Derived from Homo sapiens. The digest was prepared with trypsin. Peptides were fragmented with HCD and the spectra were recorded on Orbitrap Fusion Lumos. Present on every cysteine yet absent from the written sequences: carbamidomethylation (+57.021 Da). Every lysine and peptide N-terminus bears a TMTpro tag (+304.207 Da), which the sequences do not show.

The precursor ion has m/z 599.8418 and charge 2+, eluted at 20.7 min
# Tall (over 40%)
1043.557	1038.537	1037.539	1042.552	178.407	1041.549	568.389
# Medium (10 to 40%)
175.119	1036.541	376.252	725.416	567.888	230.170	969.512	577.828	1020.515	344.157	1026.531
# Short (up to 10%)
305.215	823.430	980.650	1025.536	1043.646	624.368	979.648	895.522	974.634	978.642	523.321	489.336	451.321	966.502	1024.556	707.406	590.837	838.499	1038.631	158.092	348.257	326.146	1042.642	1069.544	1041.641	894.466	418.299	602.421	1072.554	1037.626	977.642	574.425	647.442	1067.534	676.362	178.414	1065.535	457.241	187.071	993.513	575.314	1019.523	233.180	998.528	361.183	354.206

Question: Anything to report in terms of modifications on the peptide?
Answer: No modification to report.

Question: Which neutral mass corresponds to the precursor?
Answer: First m/z − 1.00728, then × 2: 1197.669 Da.

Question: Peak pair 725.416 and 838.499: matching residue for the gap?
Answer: Spacing 113.083 -> leucine or isoleucine (L/I), residue mass 113.084.

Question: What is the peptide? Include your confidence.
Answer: AFTTLGER
Estimated probability: 0.99
Also possible: none close

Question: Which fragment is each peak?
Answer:
ion	m/z
y1	175.12
b1	376.25
b4	725.42
y3-17	344.16
tag ion	305.22
y7	823.43
b3	624.37
b6	895.52
b2	523.32
b7	1024.56
b4-18	707.41
parent-18^2	590.84
b5	838.50
y1-17	158.09
a1	348.26
y6	676.36
y4-17	457.24
y5	575.31
y3	361.18

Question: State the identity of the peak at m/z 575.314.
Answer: That's y5 at m/z 575.314, in other words the last 5 residues (TLGER), charge 1+.

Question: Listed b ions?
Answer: b1, b2, b3, b4, b5, b6 and b7.

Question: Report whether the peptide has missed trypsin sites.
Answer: Zero.

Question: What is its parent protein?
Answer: Scavenger receptor class B member 1 (SCARB1, Q8WTV0), residues 162 to 169.